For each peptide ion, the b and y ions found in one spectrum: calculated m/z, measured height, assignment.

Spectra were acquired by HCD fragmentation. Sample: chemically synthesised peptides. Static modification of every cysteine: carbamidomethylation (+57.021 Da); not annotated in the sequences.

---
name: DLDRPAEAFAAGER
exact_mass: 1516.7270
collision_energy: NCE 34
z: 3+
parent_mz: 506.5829
mz: [175.119, 216.614, 229.118, 252.132, 304.162, 325.666, 361.183, 399.193, 432.220, 434.712, 500.246, 503.257, 508.246, 579.283, 587.802, 645.315, 650.326, 668.336, 721.363, 797.379, 850.405, 868.416, 921.442, 1015.484, 1018.495, 1086.521]
intensity: [25, 1, 7, 2, 3, 2, 41, 7, 86, 11, 11, 100, 3, 2, 16, 40, 37, 10, 15, 62, 5, 77, 2, 19, 7, 3]
assignment: ["y1", "y4(2+)", "b2", "y5(2+)", "y2", "y6(2+)", "y3", "b7(2+)", "y4", "b8(2+)", "b4", "y5", "b9(2+)", "b11(2+)", "y11(2+)", "y12(2+)", "y6", "b6", "y7", "b7", "y8", "b8", "y9", "b9", "y10", "b10"]

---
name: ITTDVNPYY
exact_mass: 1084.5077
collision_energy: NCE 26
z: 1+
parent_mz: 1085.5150
mz: [215.139, 345.145, 431.214, 442.197, 530.282, 556.240, 644.325, 655.309, 741.378, 770.336, 871.383, 904.441, 972.431]
intensity: [5, 16, 22, 100, 31, 75, 77, 3, 11, 1, 5, 15, 1]
assignment: ["b2", "y2", "b4", "y3", "b5", "y4", "b6", "y5", "b7", "y6", "y7", "b8", "y8"]

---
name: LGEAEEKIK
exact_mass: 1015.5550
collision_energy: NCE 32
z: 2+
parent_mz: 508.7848
mz: [147.113, 171.113, 260.197, 300.155, 359.211, 371.193, 388.292, 423.732, 452.243, 517.334, 629.278, 646.377, 717.414, 757.373, 846.457, 870.457, 903.478]
intensity: [21, 49, 8, 18, 7, 4, 13, 16, 52, 19, 2, 27, 58, 19, 32, 8, 100]
assignment: ["y1", "b2", "y2", "b3", "y6(2+)", "b4", "y3", "y7(2+)", "y8(2+)", "y4", "b6", "y5", "y6", "b7", "y7", "b8", "y8"]

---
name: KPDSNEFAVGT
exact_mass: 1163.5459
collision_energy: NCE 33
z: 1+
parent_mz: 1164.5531
mz: [226.155, 341.182, 428.214, 542.257, 671.299, 818.368, 824.378, 889.405, 988.473, 1036.458, 1045.495]
intensity: [18, 20, 16, 17, 56, 64, 2, 100, 88, 7, 21]
assignment: ["b2", "b3", "b4", "b5", "b6", "b7", "y8", "b8", "b9", "y10", "b10"]

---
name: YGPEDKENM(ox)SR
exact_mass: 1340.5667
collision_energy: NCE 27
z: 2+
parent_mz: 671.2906
mz: [175.119, 221.092, 262.151, 318.145, 447.187, 448.201, 512.722, 523.229, 561.248, 562.214, 589.759, 652.272, 690.309, 780.367, 819.352, 895.394, 1024.436, 1121.489]
intensity: [3, 2, 3, 1, 6, 2, 2, 8, 100, 10, 51, 15, 4, 16, 4, 15, 4, 3]
assignment: ["y1", "b2", "y2", "b3", "b4", "y7(2+)", "y8(2+)", "y4", "y9(2+)", "b5", "y10(2+)", "y5", "b6", "y6", "b7", "y7", "y8", "y9"]

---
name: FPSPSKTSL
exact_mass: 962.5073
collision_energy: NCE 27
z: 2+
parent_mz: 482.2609
mz: [132.102, 219.134, 245.128, 316.684, 320.182, 332.160, 360.200, 408.727, 416.714, 448.277, 535.309, 632.361, 644.340, 719.393, 745.388, 816.446, 832.420]
intensity: [5, 6, 28, 14, 1, 14, 10, 100, 3, 4, 7, 68, 3, 60, 2, 16, 2]
assignment: ["y1", "y2", "b2", "y6(2+)", "y3", "b3", "y7(2+)", "y8(2+)", "b8(2+)", "y4", "y5", "y6", "b6", "y7", "b7", "y8", "b8"]

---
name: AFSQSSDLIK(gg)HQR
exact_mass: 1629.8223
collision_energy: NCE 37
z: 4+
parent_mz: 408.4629
mz: [175.119, 219.113, 220.622, 303.178, 306.145, 341.691, 398.233, 440.236, 454.775, 512.288, 555.804, 599.320, 682.374, 795.458, 908.542, 1023.569, 1110.601, 1197.633]
intensity: [37, 22, 6, 45, 5, 16, 14, 91, 11, 5, 4, 5, 100, 42, 13, 8, 7, 3]
assignment: ["y1", "b2", "y3(2+)", "y2", "b3", "y4(2+)", "y5(2+)", "y3", "y6(2+)", "y7(2+)", "y8(2+)", "y9(2+)", "y4", "y5", "y6", "y7", "y8", "y9"]

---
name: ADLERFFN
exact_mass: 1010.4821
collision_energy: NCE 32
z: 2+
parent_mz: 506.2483
mz: [133.061, 187.071, 280.129, 413.216, 583.299, 585.299, 712.341, 732.367, 825.425, 879.436, 940.452]
intensity: [83, 44, 30, 5, 45, 35, 96, 46, 100, 38, 46]
assignment: ["y1", "b2", "y2", "y6(2+)", "y4", "b5", "y5", "b6", "y6", "b7", "y7"]

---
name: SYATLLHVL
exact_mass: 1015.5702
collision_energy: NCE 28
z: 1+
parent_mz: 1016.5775
mz: [251.103, 322.140, 368.229, 423.187, 481.313, 536.271, 594.397, 649.356, 695.445, 766.482, 786.414, 885.483]
intensity: [2, 2, 71, 9, 24, 17, 5, 24, 7, 4, 97, 100]
assignment: ["b2", "b3", "y3", "b4", "y4", "b5", "y5", "b6", "y6", "y7", "b7", "b8"]

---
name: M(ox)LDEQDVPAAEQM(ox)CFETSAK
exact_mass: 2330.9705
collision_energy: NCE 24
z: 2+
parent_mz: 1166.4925
mz: [218.150, 261.127, 305.182, 376.154, 406.230, 505.196, 535.272, 633.255, 682.341, 743.321, 748.282, 842.371, 847.350, 989.407, 1015.440, 1086.477, 1117.465, 1215.520, 1246.508, 1317.545, 1388.582, 1485.635, 1584.703, 1699.730, 1827.789, 1956.831]
intensity: [2, 5, 4, 6, 5, 7, 3, 7, 3, 3, 22, 3, 47, 3, 3, 4, 7, 2, 9, 8, 3, 100, 6, 5, 1, 1]
assignment: ["y2", "b2", "y3", "b3", "y4", "b4", "y5", "b5", "y6", "y13(2+)", "b6", "y7", "b7", "y8", "b9", "b10", "y9", "b11", "y10", "y11", "y12", "y13", "y14", "y15", "y16", "y17"]

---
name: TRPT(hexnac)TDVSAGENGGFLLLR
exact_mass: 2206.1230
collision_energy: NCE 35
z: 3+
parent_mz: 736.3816
mz: [175.119, 258.156, 288.203, 401.287, 514.371, 661.440, 718.461, 775.482, 875.411, 889.525, 974.479, 1018.568, 1061.511, 1075.589, 1132.548, 1146.627, 1189.570, 1233.659, 1318.612, 1332.727]
intensity: [67, 31, 34, 38, 35, 25, 43, 77, 26, 100, 8, 15, 14, 52, 17, 20, 7, 24, 12, 34]
assignment: ["y1", "b2", "y2", "y3", "y4", "y5", "y6", "y7", "b6", "y8", "b7", "y9", "b8", "y10", "b9", "y11", "b10", "y12", "b11", "y13"]